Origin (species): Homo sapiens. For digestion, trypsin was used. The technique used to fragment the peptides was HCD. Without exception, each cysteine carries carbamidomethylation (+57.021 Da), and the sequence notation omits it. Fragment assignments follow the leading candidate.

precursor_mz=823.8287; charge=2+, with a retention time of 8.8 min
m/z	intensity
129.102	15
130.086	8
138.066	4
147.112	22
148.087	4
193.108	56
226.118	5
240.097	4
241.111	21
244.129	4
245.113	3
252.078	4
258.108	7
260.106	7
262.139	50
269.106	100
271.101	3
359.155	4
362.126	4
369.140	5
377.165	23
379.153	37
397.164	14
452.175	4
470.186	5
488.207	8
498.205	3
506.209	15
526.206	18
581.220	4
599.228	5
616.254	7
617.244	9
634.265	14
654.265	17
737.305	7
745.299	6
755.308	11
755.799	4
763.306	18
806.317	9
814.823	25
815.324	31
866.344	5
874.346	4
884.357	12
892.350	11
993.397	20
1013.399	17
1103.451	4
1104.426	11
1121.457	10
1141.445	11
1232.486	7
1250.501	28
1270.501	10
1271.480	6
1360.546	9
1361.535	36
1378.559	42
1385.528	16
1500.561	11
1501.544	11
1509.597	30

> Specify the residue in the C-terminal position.
K = lysine.

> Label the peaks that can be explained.
y1-18	129.102
y1-17	130.086
y1	147.112
int(QE-18)	240.097
a2	241.111
y2-18	244.129
y2-17	245.113
int(QE)	258.108
int(MQ)	260.106
y2	262.139
b2	269.106
y3-18	359.155
y3	377.165
b3-18	379.153
b3	397.164
y4	506.209
b4	526.206
y5-18	616.254
y5-17	617.244
y5	634.265
b5	654.265
b6-18	737.305
y6-18	745.299
b6	755.308
y6	763.306
precursor-18(2+)	814.823
precursor-17(2+)	815.324
b7-18	866.344
y7-18	874.346
b7	884.357
y7	892.350
y8	993.397
b8	1013.399
y9-18	1103.451
y9-17	1104.426
y9	1121.457
b9	1141.445
y10-18	1232.486
y10	1250.501
b10	1270.501
y11-18	1360.546
y11-17	1361.535
y11	1378.559
b11	1385.528
b12	1500.561
y12	1509.597

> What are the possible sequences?
HMQEQTEEQEDDK
ID confidence: 90%

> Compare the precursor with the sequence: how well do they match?
Calculated m/z 823.8336 implies an error of -5.9 ppm.

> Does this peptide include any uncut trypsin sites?
No site was missed.